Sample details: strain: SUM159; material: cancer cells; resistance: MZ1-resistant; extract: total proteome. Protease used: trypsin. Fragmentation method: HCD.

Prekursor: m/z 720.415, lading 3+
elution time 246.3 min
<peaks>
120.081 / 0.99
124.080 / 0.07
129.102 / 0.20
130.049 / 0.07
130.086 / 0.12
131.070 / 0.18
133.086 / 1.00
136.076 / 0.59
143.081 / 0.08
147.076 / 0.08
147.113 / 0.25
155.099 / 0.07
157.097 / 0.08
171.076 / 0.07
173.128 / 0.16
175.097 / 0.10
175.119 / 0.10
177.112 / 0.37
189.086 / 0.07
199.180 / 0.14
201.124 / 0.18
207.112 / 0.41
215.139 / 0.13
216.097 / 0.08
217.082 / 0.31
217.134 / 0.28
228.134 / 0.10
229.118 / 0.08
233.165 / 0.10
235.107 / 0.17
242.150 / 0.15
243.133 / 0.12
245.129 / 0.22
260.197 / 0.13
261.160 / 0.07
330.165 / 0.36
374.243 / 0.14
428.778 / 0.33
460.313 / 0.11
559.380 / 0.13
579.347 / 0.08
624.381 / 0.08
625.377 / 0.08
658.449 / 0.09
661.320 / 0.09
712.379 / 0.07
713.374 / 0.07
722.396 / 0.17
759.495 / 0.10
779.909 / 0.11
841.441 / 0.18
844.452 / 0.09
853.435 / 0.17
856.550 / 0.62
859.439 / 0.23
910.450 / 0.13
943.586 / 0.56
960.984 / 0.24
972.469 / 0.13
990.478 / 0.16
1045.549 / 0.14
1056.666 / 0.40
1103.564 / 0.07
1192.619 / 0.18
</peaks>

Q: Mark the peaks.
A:
147.113 y1 +K
260.197 y2 +L
460.313 y4 +SI
559.380 y5 +V
658.449 y6 +V
759.495 y7 +T
856.550 y8 +P
428.778 y8++
943.586 y9 +S
1056.666 y10 +L
217.082 b2 +TD
330.165 b3 +L
859.439 b8
990.478 b9 +M
1103.564 b10 +I
129.102 y1-H2O
130.086 y1-NH3
972.469 b9-H2O
189.086 a2

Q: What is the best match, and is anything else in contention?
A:
  TDLLSSLEMILSPTVVSILK 99%

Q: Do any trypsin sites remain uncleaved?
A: No missed sites.

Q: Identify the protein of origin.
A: Kinesin-like protein KIF11 (KIF11, P52732), residues 630 to 649.